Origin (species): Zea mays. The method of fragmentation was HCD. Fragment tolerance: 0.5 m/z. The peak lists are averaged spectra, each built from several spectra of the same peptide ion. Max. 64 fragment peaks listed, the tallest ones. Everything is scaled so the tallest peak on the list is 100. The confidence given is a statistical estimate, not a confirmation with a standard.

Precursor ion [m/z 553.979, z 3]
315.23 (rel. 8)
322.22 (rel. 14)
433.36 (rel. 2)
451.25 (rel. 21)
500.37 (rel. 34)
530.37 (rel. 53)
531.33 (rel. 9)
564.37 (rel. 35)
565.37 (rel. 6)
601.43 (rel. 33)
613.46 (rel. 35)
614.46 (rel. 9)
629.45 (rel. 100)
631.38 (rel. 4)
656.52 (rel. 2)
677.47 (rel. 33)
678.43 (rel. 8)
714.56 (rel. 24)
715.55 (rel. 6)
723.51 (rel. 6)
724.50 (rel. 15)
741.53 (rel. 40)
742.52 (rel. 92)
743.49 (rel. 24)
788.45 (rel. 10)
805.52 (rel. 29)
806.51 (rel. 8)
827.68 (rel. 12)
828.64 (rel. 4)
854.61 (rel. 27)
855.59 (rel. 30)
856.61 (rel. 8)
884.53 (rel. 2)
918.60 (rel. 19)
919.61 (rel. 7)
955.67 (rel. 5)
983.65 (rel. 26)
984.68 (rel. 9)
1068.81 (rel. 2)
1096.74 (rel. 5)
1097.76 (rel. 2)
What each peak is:
322.22 y2
451.25 y3
564.37 y4
677.47 y5
805.52 y6
918.60 y7
530.37 b5
629.45 b6
315.23 b6²⁺
742.52 b7
855.59 b8
983.65 b9
1096.74 b10
433.36 y3-H2O
788.45 y6-NH3
724.50 b7-H2O
601.43 a6
714.56 a7
531.33 b5 iso1
565.37 y4 iso1
678.43 y5 iso1
806.51 y6 iso1
856.61 b8 iso1
919.61 y7 iso1
984.68 b9 iso1
1097.76 b10 iso1
Proposed peptide: RSTGQVLLQLLEM[Oxidation]R
Posterior probability: 99%
Mods: oxidation on M13; Elemental formula: C70H126N22O22S; Explained intensity: 74%; Protein: Small ribosomal subunit protein uS4c (rps4, P02355); Residues: 77-90; Organism: Zea mays; Stretches of unproven order: R1-Q5, M13-R14